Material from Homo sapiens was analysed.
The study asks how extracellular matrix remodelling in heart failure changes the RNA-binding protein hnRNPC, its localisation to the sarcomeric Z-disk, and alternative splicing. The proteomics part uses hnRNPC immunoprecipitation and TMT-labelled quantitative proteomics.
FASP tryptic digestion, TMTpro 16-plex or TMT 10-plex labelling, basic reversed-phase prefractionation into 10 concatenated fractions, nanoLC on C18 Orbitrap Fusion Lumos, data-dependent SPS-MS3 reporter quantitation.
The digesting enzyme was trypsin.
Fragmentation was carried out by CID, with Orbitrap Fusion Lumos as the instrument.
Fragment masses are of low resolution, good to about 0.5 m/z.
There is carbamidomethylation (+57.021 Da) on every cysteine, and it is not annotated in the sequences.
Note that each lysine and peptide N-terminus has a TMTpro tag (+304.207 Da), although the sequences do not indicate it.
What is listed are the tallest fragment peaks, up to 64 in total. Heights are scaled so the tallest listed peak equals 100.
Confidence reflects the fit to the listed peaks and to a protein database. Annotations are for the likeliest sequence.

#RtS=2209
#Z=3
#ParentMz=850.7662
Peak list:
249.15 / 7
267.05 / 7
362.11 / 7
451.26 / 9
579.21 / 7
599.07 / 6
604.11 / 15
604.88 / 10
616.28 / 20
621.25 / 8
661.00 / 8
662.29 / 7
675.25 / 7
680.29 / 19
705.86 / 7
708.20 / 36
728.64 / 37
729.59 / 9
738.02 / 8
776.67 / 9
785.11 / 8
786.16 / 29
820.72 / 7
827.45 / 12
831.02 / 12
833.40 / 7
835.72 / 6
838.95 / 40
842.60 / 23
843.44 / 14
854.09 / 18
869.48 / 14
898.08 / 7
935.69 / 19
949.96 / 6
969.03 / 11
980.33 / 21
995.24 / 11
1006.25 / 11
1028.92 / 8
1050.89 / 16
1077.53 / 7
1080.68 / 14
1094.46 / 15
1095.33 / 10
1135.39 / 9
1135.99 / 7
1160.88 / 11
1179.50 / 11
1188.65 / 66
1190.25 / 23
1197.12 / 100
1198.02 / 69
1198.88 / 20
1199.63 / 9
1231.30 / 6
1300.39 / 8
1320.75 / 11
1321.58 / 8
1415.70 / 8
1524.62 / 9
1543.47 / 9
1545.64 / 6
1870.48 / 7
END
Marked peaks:
y1 +K	451.26
y2 +Q	579.21
y3 +T	680.29
y5 +HY	980.33
y6 +N	1094.46
y7 +H	1231.30
y7++	616.28
y9 +AL	1415.70
y9++	708.20
b4	738.02
b5 +M	869.48
b6 +H	1006.25
b7 +E	1135.39
b8++ +A	604.11
b10++ +LH	728.64
b11++ +N	786.16
b12++ +H	854.09
b13++ +Y	935.69
b15++ +TQ	1050.89
y3-H2O	662.29
y6-NH3	1077.53
y12-H2O++	898.08
b3-H2O	621.25
b11-H2O++	776.67
y6 isotope	1095.33
ID: SCSVMHEALHNHYTQK (confidence 0.99)
Elemental formula: C97[13C]14H174N28[15N]4O32S2
Monoisotopic mass: 2549.2764 Da
Share of listed intensity explained: 37%
Precursor neutral mass: 2549.277 Da
Cleavage: one end was not made by the enzyme
Order not fixed by the main ion series: S1-V4